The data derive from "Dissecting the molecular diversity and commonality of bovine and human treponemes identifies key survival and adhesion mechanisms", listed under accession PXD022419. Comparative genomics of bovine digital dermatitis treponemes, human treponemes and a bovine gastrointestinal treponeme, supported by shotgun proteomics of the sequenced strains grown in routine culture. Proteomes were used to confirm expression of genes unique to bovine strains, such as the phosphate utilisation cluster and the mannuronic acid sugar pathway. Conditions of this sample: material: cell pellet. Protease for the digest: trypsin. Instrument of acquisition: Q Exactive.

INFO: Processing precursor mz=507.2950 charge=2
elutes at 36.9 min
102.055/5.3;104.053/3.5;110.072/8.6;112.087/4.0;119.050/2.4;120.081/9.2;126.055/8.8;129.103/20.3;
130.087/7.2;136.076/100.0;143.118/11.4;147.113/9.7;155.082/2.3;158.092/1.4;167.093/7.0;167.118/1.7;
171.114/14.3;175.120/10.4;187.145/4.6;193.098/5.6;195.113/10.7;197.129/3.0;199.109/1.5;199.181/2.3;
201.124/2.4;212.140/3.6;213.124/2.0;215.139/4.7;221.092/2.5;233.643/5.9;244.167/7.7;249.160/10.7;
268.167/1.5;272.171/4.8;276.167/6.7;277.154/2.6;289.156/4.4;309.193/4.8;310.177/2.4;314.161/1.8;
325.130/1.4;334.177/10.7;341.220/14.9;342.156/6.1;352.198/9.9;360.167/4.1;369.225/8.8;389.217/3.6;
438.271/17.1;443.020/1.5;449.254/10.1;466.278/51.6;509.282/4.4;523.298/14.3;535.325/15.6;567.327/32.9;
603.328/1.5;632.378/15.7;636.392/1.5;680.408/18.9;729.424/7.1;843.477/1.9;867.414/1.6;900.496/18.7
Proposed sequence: IGYITPPPR
Probability correct: 0.99
Alternative assignments: none found
Mods: none
Monoisotopic mass: 1012.5706 Da
Error: +4.8 ppm
Backbone bonds with an ion: 8 of 8
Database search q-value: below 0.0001
From protein: HAMP domain protein (TPHV1_70002, A0A0B7GWS7)
Location: 5-13
Measured neutral mass: 1012.575 Da
Order taken from the database: none
Fragment matches:
102.055/5.3 [?];104.053/3.5 [?];110.072/8.6 [?];112.087/4.0 [imm(R-17)];119.050/2.4 [?];120.081/9.2 [?];126.055/8.8 [?];129.103/20.3 [?];
130.087/7.2 [?];136.076/100.0 [imm(Y)];143.118/11.4 [a2];147.113/9.7 [?];155.082/2.3 [?];158.092/1.4 [y1-17];167.093/7.0 [?];167.118/1.7 [internal PP-28];
171.114/14.3 [b2];175.120/10.4 [y1];187.145/4.6 [internal IT-28];193.098/5.6 [internal GY-28];195.113/10.7 [internal PP];197.129/3.0 [internal IT-18];199.109/1.5 [internal TP];199.181/2.3 [?];
201.124/2.4 [?];212.140/3.6 [?];213.124/2.0 [?];215.139/4.7 [internal IT];221.092/2.5 [internal GY];233.643/5.9 [y4^2];244.167/7.7 [?];249.160/10.7 [internal YI-28];
268.167/1.5 [?];272.171/4.8 [y2];276.167/6.7 [?];277.154/2.6 [internal YI];289.156/4.4 [?];309.193/4.8 [?];310.177/2.4 [?];314.161/1.8 [?];
325.130/1.4 [?];334.177/10.7 [b3];341.220/14.9 [?];342.156/6.1 [?];352.198/9.9 [y3-17];360.167/4.1 [?];369.225/8.8 [y3];389.217/3.6 [?];
438.271/17.1 [?];443.020/1.5 [?];449.254/10.1 [y4-17];466.278/51.6 [y4];509.282/4.4 [?];523.298/14.3 [?];535.325/15.6 [?];567.327/32.9 [y5];
603.328/1.5 [?];632.378/15.7 [?];636.392/1.5 [?];680.408/18.9 [y6];729.424/7.1 [?];843.477/1.9 [y7];867.414/1.6 [?];900.496/18.7 [y8]